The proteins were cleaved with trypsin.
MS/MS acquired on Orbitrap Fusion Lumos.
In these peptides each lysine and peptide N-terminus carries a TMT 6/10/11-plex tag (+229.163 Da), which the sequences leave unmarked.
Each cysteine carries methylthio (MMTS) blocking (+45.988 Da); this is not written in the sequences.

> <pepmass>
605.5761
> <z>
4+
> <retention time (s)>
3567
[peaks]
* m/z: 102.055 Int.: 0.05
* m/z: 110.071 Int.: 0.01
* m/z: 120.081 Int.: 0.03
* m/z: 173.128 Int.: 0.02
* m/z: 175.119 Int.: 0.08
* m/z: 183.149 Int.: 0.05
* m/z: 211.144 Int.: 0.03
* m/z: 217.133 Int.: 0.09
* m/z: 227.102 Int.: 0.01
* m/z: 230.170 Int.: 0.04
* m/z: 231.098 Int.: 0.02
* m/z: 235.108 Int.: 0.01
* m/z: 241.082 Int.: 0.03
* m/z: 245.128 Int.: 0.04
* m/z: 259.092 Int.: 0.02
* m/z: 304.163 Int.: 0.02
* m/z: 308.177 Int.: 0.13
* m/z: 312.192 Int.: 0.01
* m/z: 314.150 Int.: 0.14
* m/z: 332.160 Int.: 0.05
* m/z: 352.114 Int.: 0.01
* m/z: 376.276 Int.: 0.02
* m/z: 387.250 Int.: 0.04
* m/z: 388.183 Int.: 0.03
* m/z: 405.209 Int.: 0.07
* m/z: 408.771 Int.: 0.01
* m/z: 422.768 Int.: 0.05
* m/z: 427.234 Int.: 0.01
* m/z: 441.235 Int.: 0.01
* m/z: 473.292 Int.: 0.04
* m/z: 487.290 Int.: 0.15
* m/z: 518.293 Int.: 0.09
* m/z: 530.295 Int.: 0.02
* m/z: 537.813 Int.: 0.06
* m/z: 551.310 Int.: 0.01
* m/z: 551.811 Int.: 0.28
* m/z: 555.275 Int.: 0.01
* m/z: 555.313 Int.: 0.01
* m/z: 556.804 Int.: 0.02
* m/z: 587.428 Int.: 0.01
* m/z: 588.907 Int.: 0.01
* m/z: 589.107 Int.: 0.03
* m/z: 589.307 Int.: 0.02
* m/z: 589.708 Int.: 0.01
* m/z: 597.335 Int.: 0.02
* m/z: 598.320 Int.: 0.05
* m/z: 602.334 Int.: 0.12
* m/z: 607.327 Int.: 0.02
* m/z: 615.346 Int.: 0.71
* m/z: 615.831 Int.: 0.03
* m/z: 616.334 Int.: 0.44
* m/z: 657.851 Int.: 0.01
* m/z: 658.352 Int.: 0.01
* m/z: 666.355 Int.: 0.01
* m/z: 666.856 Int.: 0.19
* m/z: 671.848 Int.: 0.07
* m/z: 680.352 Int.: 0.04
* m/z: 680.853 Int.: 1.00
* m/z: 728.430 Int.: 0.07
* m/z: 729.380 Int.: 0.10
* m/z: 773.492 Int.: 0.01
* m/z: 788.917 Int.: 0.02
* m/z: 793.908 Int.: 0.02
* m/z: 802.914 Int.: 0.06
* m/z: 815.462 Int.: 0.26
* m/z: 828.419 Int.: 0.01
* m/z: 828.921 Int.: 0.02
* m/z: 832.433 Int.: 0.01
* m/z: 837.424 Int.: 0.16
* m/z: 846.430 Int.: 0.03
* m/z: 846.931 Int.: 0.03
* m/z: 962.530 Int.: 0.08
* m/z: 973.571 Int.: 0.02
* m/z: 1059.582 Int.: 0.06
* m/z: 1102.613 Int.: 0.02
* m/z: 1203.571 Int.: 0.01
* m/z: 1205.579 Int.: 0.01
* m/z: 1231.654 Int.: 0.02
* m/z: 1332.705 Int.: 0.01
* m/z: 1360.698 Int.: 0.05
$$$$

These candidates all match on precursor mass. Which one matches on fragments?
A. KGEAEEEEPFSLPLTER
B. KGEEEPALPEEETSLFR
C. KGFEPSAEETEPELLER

Result: A, KGEAEEEEPFSLPLTER.

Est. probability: 0.99
Ion assignments:
680.85: b8^2
615.35: y5
616.33: b7^2
551.81: b6^2
815.46: y7
837.42: b11-18^2
487.29: b5^2
314.15: PFS-18 internal
308.18: y5^2
729.38: b9^2
518.29: y4
217.13: PF-28 internal
175.12: y1
962.53: y8
405.21: y3
728.43: y6
671.85: b8-18^2
1059.58: y9
802.91: b10^2
332.16: PFS internal
183.15: LP-28 internal
1360.70: b8
102.06: imm(E)
598.32: y5-17
422.77: b4^2
387.25: b3^2
230.17: intact tag
245.13: PF internal
846.93: b11^2+i
120.08: imm(F)
241.08: EE-18 internal
211.14: LP internal
388.18: y3-17
846.43: b11^2
607.33: b7-18^2
973.57: b5
259.09: EE internal
1231.65: b7
304.16: y2
530.30: y9^2
231.10: TE internal
597.34: y5-18
793.91: b10-18^2
1102.61: b6
312.19: PLT internal
587.43: b1
441.24: PLTE internal
773.49: b3
1332.71: a8
235.11: FS internal
227.10: EP internal